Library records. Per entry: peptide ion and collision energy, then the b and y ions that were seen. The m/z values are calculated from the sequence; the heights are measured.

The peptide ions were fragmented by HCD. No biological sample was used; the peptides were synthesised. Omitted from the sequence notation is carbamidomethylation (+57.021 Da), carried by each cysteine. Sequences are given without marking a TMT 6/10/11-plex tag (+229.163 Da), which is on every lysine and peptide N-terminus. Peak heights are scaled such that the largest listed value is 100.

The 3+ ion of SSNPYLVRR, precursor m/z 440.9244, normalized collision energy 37
175.119:74% "y1+",
317.202:10% "b1+",
331.220:4% "y2+",
402.248:18% "y6++",
404.234:21% "b2+",
430.288:7% "y3+",
459.269:4% "y7++",
502.785:4% "y8++",
518.277:100% "b3+",
543.373:11% "y4+",
573.827:11% "b8++",
615.330:3% "b4+",
706.436:5% "y5+",
778.393:7% "b5+",
803.489:4% "y6+",
891.477:4% "b6+"

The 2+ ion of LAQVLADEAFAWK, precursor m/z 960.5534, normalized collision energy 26
343.254:76% "b1+",
376.276:93% "y1+",
414.291:57% "b2+",
542.350:71% "b3+",
562.355:81% "y2+",
633.392:52% "y3+",
641.418:100% "b4+",
754.502:84% "b5+",
780.461:33% "y4+",
825.540:53% "b6+",
851.498:43% "y5+",
940.567:96% "b7+",
980.540:84% "y6+",
1069.609:38% "b8+",
1095.567:42% "y7+",
1140.646:30% "b9+",
1166.604:67% "y8+",
1279.688:66% "y9+",
1287.715:31% "b10+",
1358.752:44% "b11+",
1378.757:25% "y10+",
1506.815:20% "y11+",
1544.831:18% "b12+",
1577.853:31% "y12+"

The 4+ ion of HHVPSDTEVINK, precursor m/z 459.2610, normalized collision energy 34
245.663:2% "y2++",
252.648:15% "b2++",
302.182:8% "b3++",
350.708:2% "b4++",
367.229:26% "b1+",
376.276:32% "y1+",
394.224:3% "b5++",
451.738:16% "b6++",
490.319:100% "y2+",
504.288:35% "b2+",
566.783:47% "b8++",
603.356:57% "b3+",
616.317:5% "b9++",
702.471:2% "y4+",
902.468:1% "b6+",
1132.558:2% "b8+"

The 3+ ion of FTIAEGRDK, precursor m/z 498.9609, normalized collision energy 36
324.206:2% "y3++",
352.716:100% "y4++",
376.276:27% "y1+",
377.239:12% "b1+",
417.238:1% "y5++",
452.756:3% "y6++",
478.286:30% "b2+",
491.303:28% "y2+",
502.790:7% "b7++",
509.298:5% "y7++",
559.822:18% "y8++",
591.370:30% "b3+",
662.407:36% "b4+",
704.425:2% "y4+",
791.450:33% "b5+",
833.468:1% "y5+",
848.472:3% "b6+",
904.505:5% "y6+",
1017.589:2% "y7+",
1118.637:2% "y8+"

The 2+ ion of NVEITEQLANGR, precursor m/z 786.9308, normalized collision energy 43
175.119:40% "y1+",
232.140:14% "y2+",
344.213:97% "b1+",
346.183:11% "y3+",
417.220:19% "y4+",
443.282:39% "b2+",
530.305:14% "y5+",
572.324:100% "b3+",
658.363:26% "y6+",
685.408:43% "b4+",
786.456:23% "b5+",
888.453:16% "y8+",
915.498:26% "b6+",
1001.537:19% "y9+",
1043.557:19% "b7+",
1130.580:13% "y10+",
1229.648:9% "y11+"

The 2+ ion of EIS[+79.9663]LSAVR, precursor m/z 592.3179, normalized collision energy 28
175.119:100% "y1+",
274.187:17% "y2+",
345.224:23% "y3+",
359.213:36% "b1+",
432.257:21% "y4+",
472.297:14% "b2+",
545.341:52% "y5+",
1009.517:10% "b7+"

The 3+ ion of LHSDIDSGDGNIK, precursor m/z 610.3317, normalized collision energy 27
240.660:2% "b2++",
245.184:1% "y2++",
284.176:3% "b3++",
341.690:51% "b4++",
343.254:3% "b1+",
376.276:100% "y1+",
398.232:17% "b5++",
416.740:1% "y6++",
455.745:71% "b6++",
460.256:3% "y7++",
480.313:11% "b2+",
489.360:45% "y2+",
499.261:24% "b7++",
517.769:1% "y8++",
527.772:12% "b8++",
567.345:4% "b3+",
574.311:1% "y9++",
585.285:51% "b9++",
603.403:19% "y3+",
613.796:35% "b10++",
660.424:34% "y4+",
670.818:44% "b11++",
682.372:23% "b4+",
727.360:15% "b12++",
775.451:15% "y5+",
795.456:13% "b5+",
832.473:18% "y6+",
910.483:19% "b6+",
919.505:15% "y7+",
997.515:5% "b7+",
1034.532:11% "y8+",
1054.537:4% "b8+",
1147.616:1% "y9+",
1169.564:4% "b9+",
1226.585:3% "b10+",
1340.628:3% "b11+"

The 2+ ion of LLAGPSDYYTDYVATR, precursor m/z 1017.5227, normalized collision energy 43
175.119:36% "y1+",
276.167:8% "y2+",
343.254:100% "b1+",
347.204:9% "y3+",
446.272:7% "y4+",
456.338:59% "b2+",
527.375:27% "b3+",
584.397:17% "b4+",
609.336:62% "y5+",
724.362:5% "y6+",
768.482:2% "b6+",
825.410:3% "y7+",
883.509:22% "b7+",
988.473:3% "y8+",
1046.572:6% "b8+",
1151.537:11% "y9+",
1425.710:2% "b11+",
1450.649:1% "y12+",
1507.670:1% "y13+",
1578.707:2% "y14+"

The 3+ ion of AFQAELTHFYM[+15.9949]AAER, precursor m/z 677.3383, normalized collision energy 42
175.119:68% "y1+",
301.207:40% "b1+",
304.162:6% "y2+",
375.199:9% "y3+",
446.236:24% "y4+",
448.276:47% "b2+",
520.735:2% "y8++",
564.306:9% "b8++",
576.334:81% "b3+",
593.271:4% "y5+",
637.840:5% "b9++",
647.371:67% "b4+",
756.334:7% "y6+",
776.414:100% "b5+",
889.498:28% "b6+",
903.403:5% "y7+",
990.546:20% "b7+"

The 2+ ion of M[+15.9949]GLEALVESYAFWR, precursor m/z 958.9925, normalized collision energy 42
175.119:100% "y1+",
361.198:25% "y2+",
377.206:10% "b1+",
434.227:6% "b2+",
508.267:16% "y3+",
547.311:8% "b3+",
579.304:15% "y4+",
676.354:11% "b4+",
742.367:16% "y5+",
747.391:25% "b5+",
829.399:58% "y6+",
860.475:22% "b6+",
958.442:12% "y7+",
959.543:5% "b7+",
1057.510:18% "y8+",
1170.594:13% "y9+",
1241.631:31% "y10+",
1370.674:12% "y11+",
1483.758:5% "y12+",
1540.779:17% "y13+"

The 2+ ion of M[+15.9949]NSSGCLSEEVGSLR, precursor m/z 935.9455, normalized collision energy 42
175.119:100% "y1+",
288.203:16% "y2+",
375.235:10% "y3+",
377.206:6% "b1+",
432.257:22% "y4+",
491.249:3% "b2+",
531.325:47% "y5+",
578.281:2% "b3+",
660.367:25% "y6+",
722.334:3% "b5+",
789.410:9% "y7+",
876.442:10% "y8+",
882.365:5% "b6+",
989.526:8% "y9+",
1149.557:4% "y10+",
1206.578:9% "y11+",
1293.610:6% "y12+",
1380.642:5% "y13+",
1494.685:6% "y14+"

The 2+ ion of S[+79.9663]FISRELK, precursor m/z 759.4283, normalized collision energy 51
376.276:100% "y1+",
397.169:4% "b1+",
431.271:3% "y5++",
489.360:48% "y2+",
618.402:26% "y3+",
861.536:4% "y5+"